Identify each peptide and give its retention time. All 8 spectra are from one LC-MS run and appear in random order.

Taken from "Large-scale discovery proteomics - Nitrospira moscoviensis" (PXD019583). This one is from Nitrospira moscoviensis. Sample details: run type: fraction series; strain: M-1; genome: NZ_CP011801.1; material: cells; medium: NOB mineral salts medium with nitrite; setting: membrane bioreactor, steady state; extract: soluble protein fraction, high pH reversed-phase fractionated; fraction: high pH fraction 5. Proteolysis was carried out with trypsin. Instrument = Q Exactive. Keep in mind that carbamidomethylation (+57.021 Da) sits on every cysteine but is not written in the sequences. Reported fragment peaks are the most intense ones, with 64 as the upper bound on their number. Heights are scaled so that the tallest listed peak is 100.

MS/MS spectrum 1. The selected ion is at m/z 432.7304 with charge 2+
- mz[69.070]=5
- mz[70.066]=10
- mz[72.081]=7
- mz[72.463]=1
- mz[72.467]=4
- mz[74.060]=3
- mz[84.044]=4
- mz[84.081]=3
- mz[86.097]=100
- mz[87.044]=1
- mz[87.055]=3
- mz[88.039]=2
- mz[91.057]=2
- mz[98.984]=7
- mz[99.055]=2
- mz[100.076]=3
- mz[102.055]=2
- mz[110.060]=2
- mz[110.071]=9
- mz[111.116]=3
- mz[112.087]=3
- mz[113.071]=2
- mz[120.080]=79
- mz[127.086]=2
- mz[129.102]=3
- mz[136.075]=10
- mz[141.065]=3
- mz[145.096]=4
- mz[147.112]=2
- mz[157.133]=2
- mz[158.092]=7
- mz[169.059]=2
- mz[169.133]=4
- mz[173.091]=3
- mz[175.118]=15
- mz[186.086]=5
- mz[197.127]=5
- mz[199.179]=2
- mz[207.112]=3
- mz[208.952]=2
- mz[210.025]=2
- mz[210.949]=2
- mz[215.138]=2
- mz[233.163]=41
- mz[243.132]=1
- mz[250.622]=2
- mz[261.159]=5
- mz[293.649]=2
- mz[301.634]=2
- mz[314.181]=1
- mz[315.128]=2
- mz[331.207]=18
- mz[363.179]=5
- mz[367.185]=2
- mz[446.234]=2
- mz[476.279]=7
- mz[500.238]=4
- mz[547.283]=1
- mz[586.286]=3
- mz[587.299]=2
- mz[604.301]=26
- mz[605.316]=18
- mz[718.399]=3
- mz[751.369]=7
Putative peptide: LFGTDGVR, probability 99%
Ion assignments: imm(V) (72.081); imm(T) (74.060); imm(L/I) (86.097); imm(D) (88.039); imm(R-17) (112.087); imm(F) (120.080); y1-17 (158.092); y1 (175.118); a2 (233.163); b2 (261.159); y6-18^2 (293.649); y3-17 (314.181); y3 (331.207); y7-18^2 (367.185); y4 (446.234); y5 (547.283); y6-18 (586.286); y6 (604.301); y7 (751.369)
Elution time: 35.1 minutes

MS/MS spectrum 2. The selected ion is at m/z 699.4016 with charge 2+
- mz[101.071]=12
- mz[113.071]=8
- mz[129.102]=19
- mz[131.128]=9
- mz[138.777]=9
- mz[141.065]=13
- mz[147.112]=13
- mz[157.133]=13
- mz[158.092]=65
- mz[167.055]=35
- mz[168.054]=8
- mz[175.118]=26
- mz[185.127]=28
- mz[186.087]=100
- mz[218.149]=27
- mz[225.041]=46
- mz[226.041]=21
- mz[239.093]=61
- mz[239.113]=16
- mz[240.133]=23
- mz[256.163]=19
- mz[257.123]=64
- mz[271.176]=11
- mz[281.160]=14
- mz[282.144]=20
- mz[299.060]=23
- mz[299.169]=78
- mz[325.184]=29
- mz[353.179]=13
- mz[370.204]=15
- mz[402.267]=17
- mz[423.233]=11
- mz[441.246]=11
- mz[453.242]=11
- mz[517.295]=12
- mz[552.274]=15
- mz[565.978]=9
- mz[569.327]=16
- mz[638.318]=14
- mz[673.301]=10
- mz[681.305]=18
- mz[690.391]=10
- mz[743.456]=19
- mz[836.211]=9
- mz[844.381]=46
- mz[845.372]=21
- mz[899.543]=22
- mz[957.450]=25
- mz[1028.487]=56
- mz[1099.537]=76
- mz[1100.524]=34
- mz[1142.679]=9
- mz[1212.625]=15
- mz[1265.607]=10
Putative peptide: QGALEGVLLDAIAK, probability 99%
Ion assignments: a1 (101.071); y1-18 (129.102); y1 (147.112); a2 (158.092); b2 (186.087); y2 (218.149); b3-18 (239.113); int AIA (256.163); b3 (257.123); b4-17 (353.179); b4 (370.204); y4 (402.267); y5 (517.295); b7-17 (638.318); parent-18^2 (690.391); y7 (743.456); y9 (899.543)
Further peaks fit a co-eluting peptide: NALAALYEETFR (2+), giving y1 (175.118); b3 (299.169); y3 (423.233); b5 (441.246); y4 (552.274); y6 (844.381); y9 (1099.537); y10 (1212.625)
Elution time: 88.0 minutes

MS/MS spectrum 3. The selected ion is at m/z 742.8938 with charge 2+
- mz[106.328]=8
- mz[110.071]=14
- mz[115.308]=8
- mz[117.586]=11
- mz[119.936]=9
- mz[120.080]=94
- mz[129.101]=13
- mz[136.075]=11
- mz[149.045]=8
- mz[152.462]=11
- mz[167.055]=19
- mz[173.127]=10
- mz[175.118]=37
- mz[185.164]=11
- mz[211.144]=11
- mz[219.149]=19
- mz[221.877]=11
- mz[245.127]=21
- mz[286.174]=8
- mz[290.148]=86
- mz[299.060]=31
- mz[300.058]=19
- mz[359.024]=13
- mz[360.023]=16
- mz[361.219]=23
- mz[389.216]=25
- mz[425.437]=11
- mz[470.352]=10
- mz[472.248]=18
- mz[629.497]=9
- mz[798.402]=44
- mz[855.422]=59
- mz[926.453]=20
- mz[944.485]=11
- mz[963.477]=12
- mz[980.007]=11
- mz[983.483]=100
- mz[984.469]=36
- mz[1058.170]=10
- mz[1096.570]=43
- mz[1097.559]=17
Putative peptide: AAFVLGAGPQTPAER, probability 99%
Ion assignments: imm(F) (120.080); y1 (175.118); b3 (290.148); a4 (361.219); b4 (389.216); y4 (472.248); y7 (798.402); y8 (855.422); y9 (926.453); y10 (983.483); y11 (1096.570)
Elution time: 52.0 minutes

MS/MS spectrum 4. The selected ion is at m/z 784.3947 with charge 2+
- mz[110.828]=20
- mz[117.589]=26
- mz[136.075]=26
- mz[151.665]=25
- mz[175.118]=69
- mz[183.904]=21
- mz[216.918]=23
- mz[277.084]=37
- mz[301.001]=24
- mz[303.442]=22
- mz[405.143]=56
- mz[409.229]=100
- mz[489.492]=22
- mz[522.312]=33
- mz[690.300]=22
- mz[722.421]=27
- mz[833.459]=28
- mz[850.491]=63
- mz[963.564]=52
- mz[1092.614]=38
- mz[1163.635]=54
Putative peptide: M[Oxidation]EQAEIQSLLPHR, probability 99%
Ion assignments: y1 (175.118); b2 (277.084); b3 (405.143); y3 (409.229); y4 (522.312); y6 (722.421); y7-17 (833.459); y7 (850.491); y8 (963.564); y9 (1092.614); y10 (1163.635)
Elution time: 54.2 minutes

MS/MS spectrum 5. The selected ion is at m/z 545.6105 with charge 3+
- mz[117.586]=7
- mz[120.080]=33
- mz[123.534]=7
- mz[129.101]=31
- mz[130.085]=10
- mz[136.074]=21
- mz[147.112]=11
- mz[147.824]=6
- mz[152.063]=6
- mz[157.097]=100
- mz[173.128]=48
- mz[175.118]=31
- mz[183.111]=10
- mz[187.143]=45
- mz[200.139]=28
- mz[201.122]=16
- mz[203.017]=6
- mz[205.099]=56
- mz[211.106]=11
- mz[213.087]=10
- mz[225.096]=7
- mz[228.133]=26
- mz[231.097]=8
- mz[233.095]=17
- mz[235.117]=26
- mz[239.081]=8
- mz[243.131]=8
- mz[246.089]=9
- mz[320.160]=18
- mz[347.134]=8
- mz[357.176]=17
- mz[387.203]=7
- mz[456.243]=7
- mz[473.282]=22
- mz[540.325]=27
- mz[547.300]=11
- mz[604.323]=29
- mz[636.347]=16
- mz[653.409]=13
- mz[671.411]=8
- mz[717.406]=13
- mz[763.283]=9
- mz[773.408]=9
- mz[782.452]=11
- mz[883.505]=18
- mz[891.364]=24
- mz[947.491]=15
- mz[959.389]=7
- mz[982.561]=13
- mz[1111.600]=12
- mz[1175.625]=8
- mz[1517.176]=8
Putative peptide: TMNLEVTELGPM[Oxidation]KR, probability 99%
Ion assignments: y1 (175.118); a2 (205.099); b2 (233.095); b3 (347.134); int NLE (357.176); int NLEV (456.243); y5-64 (540.325); y4 (547.300); y5 (604.323); y6-64 (653.409); y6 (717.406); y7-64 (782.452); y8 (947.491); y9-64 (982.561); y10-64 (1111.600)
Elution time: 48.3 minutes

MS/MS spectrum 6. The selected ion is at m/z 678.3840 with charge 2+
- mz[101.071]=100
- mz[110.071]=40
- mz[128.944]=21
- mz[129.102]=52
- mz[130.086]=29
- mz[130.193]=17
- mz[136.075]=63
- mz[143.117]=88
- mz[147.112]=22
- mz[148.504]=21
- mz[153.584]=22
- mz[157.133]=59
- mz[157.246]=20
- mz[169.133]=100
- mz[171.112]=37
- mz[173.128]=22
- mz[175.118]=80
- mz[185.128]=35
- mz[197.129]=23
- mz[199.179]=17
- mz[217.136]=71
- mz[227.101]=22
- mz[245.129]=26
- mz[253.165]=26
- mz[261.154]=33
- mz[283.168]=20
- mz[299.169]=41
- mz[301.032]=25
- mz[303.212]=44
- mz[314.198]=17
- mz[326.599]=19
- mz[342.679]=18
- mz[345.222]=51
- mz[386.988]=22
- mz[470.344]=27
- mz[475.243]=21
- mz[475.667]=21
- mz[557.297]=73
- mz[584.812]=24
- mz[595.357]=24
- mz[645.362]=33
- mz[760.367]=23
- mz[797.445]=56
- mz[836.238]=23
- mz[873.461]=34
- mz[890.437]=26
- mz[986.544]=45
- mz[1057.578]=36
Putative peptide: AVQALIDRLDNK, probability 99%
Ion assignments: imm(Q) (101.071); y1-18 (129.102); y1-17 (130.086); a2 (143.117); y1 (147.112); b2 (171.112); y2 (261.154); b3 (299.169); y10-17^2 (584.812); y5 (645.362)
Elution time: 49.0 minutes

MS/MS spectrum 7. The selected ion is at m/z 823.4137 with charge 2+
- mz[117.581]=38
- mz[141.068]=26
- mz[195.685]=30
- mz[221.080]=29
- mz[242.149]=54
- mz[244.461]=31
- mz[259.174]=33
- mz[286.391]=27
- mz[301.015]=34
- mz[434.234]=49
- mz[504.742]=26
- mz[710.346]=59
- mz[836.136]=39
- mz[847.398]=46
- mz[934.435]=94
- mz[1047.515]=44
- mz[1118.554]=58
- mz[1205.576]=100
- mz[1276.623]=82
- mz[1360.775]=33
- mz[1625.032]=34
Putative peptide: AGLQASAISHFETGTR, probability 99%
Ion assignments: b3 (242.149); y4 (434.234); y6 (710.346); y7 (847.398); y8 (934.435); y9 (1047.515); y10 (1118.554); y11 (1205.576); y12 (1276.623)
Elution time: 48.5 minutes

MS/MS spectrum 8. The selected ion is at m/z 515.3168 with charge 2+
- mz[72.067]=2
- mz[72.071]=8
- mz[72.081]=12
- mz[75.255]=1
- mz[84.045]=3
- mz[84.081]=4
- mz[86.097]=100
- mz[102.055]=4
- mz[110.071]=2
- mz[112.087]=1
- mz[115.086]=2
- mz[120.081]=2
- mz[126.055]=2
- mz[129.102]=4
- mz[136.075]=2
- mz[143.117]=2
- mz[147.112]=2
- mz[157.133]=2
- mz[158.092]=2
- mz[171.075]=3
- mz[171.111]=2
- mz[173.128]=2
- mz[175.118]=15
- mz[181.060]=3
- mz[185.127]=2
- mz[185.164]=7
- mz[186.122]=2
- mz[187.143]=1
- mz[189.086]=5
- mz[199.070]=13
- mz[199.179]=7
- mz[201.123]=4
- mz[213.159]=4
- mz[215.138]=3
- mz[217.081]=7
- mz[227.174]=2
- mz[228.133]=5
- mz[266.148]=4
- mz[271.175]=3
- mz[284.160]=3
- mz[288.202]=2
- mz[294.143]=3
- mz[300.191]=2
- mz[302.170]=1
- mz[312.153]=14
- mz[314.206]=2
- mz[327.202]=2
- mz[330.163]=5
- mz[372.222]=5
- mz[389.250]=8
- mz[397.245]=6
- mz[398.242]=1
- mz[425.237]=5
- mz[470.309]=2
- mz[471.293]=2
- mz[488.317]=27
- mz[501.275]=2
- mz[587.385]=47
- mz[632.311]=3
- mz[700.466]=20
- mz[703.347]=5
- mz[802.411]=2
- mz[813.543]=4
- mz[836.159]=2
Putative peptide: ESLIVVTLR, probability 99%
Ion assignments: imm(V) (72.081); imm(E-18) (84.045); imm(L/I) (86.097); a1 (102.055); imm(R-17) (112.087); y1-17 (158.092); int SL-28 (173.128); y1 (175.118); int IV-28 (185.164); int TL-28 (187.143); a2 (189.086); b2-18 (199.070); int LI-28 (199.179); int SL (201.123); int IV (213.159); int TL (215.138); b2 (217.081); int LI (227.174); y2-17 (271.175); y2 (288.202); int VVT (300.191); a3 (302.170); b3-18 (312.153); int SLI (314.206); b3 (330.163); y3-17 (372.222); y3 (389.250); b4-18 (425.237); y4-18 (470.309); y4-17 (471.293); y4 (488.317); y5 (587.385); y6 (700.466); y7 (813.543)
Elution time: 60.7 minutes